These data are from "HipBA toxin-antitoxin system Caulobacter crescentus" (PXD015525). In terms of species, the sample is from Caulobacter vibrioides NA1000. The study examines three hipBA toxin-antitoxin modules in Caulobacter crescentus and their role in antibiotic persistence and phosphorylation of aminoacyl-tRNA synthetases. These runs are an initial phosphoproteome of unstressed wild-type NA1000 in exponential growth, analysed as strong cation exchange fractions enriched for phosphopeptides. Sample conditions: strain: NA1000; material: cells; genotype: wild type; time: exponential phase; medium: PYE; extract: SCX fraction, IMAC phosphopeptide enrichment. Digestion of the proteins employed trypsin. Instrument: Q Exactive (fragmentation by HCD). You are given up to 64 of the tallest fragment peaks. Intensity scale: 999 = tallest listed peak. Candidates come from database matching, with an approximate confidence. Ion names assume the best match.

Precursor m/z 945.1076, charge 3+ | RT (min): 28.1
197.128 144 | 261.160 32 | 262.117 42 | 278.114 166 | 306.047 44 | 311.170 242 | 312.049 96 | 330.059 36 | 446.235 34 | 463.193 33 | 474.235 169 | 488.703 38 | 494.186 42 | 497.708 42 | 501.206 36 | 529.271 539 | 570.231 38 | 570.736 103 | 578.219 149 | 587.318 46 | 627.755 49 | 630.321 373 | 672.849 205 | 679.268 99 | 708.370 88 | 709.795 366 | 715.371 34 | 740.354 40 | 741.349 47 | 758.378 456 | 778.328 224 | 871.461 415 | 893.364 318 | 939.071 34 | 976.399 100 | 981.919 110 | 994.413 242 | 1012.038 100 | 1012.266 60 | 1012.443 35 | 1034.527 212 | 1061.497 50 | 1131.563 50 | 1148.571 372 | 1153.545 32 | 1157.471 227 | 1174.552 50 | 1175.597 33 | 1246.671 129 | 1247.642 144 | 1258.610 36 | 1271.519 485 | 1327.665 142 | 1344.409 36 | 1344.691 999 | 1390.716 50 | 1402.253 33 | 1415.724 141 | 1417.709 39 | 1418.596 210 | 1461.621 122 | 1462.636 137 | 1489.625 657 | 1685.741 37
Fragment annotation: y4 (529.271), y5 +T (630.321), y6 +Q (758.378), y7 +I (871.461), y8 +Y (1034.527), y9 +N (1148.571), y10 +V (1247.642), y11 +P (1344.691), y11^2 (672.849), y12 +A (1415.724), y12^2 (708.370), b3 +[Formyl]-RYD (463.193), b4 +D (578.219), b5 +T (679.268), b6 +V (778.328), b7 +D (893.364), b8 +T (994.413), b8^2 (497.708), b9 +Y (1157.471), b10 +N (1271.519), b11 +F (1418.596), b11^2 (709.795), b12 +A (1489.625), b14 +PV (1685.741), b16^2 +NY (981.919), y6-NH3 (741.349), y11-NH3 (1327.665), b8-H2O (976.399), b8-H2O^2 (488.703), b9-H2O^2 (570.231), b10-NH3^2 (627.755), a12 (1461.621), internal-PV (197.128), internal-NF (262.117), internal-YN (278.114), internal-PVN (311.170), internal-PVNY (474.235), internal-DTYN (494.186), internal-PVNYI (587.318), a12+i (1462.636)
Candidate peptides:
1) [Formyl]-RYDDTVDTYNFAPVNYIQTPQER - 0.35
Neutral mass: 2832.301 Da